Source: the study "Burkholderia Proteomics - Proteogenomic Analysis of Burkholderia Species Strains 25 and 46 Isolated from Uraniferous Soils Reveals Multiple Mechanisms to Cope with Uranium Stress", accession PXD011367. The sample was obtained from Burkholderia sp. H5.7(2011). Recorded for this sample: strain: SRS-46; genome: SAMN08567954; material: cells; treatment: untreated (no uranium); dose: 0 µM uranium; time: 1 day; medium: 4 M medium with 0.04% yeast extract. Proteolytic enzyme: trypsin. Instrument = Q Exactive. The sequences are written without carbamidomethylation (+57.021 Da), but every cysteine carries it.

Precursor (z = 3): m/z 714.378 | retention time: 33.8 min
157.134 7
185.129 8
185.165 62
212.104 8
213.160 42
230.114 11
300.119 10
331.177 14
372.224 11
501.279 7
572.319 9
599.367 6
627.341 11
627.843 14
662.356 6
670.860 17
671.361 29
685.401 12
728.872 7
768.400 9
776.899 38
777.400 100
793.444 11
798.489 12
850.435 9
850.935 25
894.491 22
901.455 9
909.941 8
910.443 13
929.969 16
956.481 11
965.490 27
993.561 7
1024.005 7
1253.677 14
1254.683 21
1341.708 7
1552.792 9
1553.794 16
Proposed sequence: VLAGTFPDSPYVTGHARPGAK (99%)
Modified residues: none
Elemental formula: C97H149N27O28
Explained intensity: 54%
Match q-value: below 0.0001
From protein: Outer membrane protein assembly factor BamD (yfiO, A0AA89CDT0)
Order not fixed by the main ion series: V1-L2, A3-T5, P7-D8, P10-Y11, G14-H15, A16-R17, P18-K21
Assignments: 372.224 is y4, 599.367 is y6, 793.444 is y8, 894.491 is y9, 993.561 is y10, 1253.677 is y12, 627.341 is y12²⁺, 670.860 is y13²⁺, 1552.792 is y15, 776.899 is y15²⁺, 850.435 is y16²⁺, 213.160 is b2, 956.481 is y19-NH3²⁺, 185.165 is a2, 157.134 is int(LA-CO), 185.129 is int(LA), 212.104 is int(AGT-H2O), 230.114 is int(AGT), 300.119 is int(PDS), 627.843 is y12²⁺ iso1, 1254.683 is y12 iso1, 1553.794 is y15 iso1